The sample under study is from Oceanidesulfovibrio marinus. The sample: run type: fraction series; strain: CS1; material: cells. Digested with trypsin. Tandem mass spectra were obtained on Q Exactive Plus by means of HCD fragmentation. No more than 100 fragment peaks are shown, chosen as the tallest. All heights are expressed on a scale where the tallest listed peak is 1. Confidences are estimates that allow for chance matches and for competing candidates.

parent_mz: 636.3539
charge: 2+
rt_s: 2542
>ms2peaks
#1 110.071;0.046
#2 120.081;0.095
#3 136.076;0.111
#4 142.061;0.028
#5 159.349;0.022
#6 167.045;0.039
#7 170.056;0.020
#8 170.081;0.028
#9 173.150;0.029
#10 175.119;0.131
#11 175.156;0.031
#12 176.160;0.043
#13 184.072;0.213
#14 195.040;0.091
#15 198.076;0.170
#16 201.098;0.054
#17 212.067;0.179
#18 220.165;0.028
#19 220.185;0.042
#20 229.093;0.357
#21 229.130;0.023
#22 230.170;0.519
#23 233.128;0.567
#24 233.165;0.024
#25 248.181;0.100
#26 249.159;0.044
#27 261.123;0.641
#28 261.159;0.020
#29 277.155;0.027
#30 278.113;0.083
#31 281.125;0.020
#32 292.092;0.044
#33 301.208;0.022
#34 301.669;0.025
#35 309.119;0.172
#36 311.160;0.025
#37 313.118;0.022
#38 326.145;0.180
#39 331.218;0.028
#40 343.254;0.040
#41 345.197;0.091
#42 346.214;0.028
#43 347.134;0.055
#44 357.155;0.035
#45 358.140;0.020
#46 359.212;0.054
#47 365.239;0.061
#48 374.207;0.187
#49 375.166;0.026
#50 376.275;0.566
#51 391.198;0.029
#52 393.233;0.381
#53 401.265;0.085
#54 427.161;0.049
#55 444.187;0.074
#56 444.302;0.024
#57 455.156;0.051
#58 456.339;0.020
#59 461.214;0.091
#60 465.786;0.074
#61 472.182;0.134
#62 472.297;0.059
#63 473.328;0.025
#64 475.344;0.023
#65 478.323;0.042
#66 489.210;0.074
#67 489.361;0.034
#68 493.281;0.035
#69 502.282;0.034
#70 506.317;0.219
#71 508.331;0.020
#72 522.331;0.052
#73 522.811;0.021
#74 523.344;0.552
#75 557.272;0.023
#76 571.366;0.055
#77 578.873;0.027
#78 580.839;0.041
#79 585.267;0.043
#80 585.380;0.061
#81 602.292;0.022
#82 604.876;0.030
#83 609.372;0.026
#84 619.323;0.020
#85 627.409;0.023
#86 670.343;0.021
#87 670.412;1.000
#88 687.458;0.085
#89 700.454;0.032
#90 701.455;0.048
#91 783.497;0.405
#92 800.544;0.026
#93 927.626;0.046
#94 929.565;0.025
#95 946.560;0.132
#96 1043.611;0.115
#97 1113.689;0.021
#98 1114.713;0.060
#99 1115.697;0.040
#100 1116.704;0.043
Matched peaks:
376.275 y1 +K(tmt)
523.344 y2 +F
670.412 y3 +F
783.497 y4 +I
946.560 y5 +Y
1043.611 y6 +P
229.093 b2 +NN
326.145 b3 +P
489.210 b4 +Y
602.292 b5 +I
506.317 y2-NH3
212.067 b2-NH3
309.119 b3-NH3
472.182 b4-NH3
585.267 b5-NH3
201.098 a2
461.214 a4
233.128 int PY-CO
233.165 int IF-CO
249.159 int YI-CO
261.123 int PY
261.159 int IF
277.155 int YI
374.207 int PYI
375.166 int NPY
120.081 F immonium
136.076 Y immonium
230.170 tag ion
Matches:
1. NNPYIFFK(tmt), 0.99
Formula: C60[13C]4H91N12[15N]O14 | Calculated monoisotopic mass: 1270.6913 Da | Mass error: +1.5 ppm | Matched intensity: 64% | Cleavages seen: 6 of 7 | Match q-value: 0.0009 | Species: Oceanidesulfovibrio marinus